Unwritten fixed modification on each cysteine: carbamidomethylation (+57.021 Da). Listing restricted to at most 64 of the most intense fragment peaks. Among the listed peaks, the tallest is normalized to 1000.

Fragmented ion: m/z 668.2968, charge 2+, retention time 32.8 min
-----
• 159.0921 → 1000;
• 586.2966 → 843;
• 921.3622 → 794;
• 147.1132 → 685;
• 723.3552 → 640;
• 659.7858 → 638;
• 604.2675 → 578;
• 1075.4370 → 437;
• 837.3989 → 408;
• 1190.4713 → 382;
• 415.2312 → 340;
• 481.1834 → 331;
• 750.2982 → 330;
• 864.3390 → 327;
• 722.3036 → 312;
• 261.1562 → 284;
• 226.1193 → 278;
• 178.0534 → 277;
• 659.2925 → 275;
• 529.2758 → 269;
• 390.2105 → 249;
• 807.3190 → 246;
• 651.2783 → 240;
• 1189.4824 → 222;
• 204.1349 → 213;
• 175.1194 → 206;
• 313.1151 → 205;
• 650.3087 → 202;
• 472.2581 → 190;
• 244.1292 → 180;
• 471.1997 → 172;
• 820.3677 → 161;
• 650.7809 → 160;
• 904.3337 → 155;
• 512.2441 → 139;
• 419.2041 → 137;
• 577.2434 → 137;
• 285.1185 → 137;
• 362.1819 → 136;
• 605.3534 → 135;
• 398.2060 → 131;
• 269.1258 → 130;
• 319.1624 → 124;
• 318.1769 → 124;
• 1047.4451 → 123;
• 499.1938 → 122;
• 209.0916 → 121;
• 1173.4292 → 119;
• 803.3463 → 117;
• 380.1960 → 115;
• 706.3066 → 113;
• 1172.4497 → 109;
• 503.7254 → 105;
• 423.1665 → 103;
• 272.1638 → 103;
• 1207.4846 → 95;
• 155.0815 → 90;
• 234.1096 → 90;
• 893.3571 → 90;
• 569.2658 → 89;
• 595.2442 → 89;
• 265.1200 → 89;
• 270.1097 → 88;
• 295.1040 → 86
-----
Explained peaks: y1 = 147.1132 | y2 = 261.1562 | y3 = 318.1769 | y4 = 415.2312 | y5 = 472.2581 | y6 = 529.2758 | y7 = 586.2966 | y8 = 723.3552 | y8++ = 362.1819 | y9 = 837.3989 | y9++ = 419.2041 | y10++ = 512.2441 | b4 = 313.1151 | b5 = 499.1938 | b7 = 750.2982 | b8 = 807.3190 | b9 = 864.3390 | b10 = 921.3622 | b12 = 1075.4370 | b13 = 1189.4824 | b13++ = 595.2442 | y2-NH3 = 244.1292 | y4-NH3 = 398.2060 | y7-NH3 = 569.2658 | y9-NH3 = 820.3677 | y10-NH3++ = 503.7254 | y13-NH3++ = 604.2675 | b4-H2O = 295.1040 | b5-H2O = 481.1834 | b10-NH3 = 904.3337 | b13-NH3 = 1172.4497 | a4 = 285.1185 | a5 = 471.1997 | a7 = 722.3036 | a12 = 1047.4451 | prec-H2O++ = 659.2925 | prec-NH3++ = 659.7858 | int. GP = 155.0815 | int. PGN = 269.1258 | imm W = 159.0921
Suggested sequence: [Gln->pyro-Glu]-QGGSWNHGGGPGNK
Match confidence: confident
Runners-up: none
Modified residues: cyclisation to pyroglutamate on the N-terminus
Elemental formula: C56H78N20O19
Calculated monoisotopic mass: 1334.5752 Da
Matched intensity: 75%
Residues whose order the peaks leave open: Q1-S4

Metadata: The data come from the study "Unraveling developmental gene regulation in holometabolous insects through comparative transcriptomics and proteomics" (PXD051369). Sample: Bombyx mori. Experimental condition: material: whole animal; time: pupa, day 3 post-pupation; stage: pupa. Digestion: trypsin. Spectra were recorded on Orbitrap Exploris 480 using HCD fragmentation.